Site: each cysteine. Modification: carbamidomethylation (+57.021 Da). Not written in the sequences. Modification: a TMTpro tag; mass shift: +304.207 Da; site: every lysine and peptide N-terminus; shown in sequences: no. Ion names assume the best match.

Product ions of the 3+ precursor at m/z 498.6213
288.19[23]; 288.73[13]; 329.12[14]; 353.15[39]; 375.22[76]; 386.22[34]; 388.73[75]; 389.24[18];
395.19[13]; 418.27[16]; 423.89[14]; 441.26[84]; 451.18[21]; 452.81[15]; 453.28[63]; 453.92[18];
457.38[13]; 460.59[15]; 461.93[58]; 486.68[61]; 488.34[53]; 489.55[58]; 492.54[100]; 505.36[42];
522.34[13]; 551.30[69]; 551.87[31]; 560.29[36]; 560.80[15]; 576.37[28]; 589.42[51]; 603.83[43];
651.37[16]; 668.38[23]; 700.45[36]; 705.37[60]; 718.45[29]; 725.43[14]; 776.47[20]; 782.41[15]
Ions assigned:
- y3, 375.22
- b5++, 388.73
- b8-H2O++, 551.30
- b6++, 453.28
- b4, 705.37
- y4, 488.34
- y5, 589.42
- b9++, 603.83
- b2, 505.36
- b8++, 560.29
- y6, 718.45
- b3, 576.37
- y2, 288.19
- b5, 776.47
- b10-H2O++, 651.37
- y7++, 395.19
Peptide: TVAEAETLSLR
P(correct): 99%
Share of listed intensity explained: 48% | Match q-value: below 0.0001 | Source protein: Siderophore biosynthesis non-ribosomal peptide synthetase modules (KY5_3423, A0A291Q9R1)

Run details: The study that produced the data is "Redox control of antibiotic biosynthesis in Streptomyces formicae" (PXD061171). The sample was obtained from Streptomyces formicae. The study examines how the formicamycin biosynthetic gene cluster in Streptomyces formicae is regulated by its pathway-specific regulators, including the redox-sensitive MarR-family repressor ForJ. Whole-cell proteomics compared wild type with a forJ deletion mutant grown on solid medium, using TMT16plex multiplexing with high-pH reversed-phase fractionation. The sample: material: whole-cell biomass; medium: SFM agar; time: 5 days growth. Protein cleavage by trypsin. Fragmentation was carried out by CID, with Orbitrap Eclipse as the instrument. MS2 resolution: low (0.5 m/z tolerance).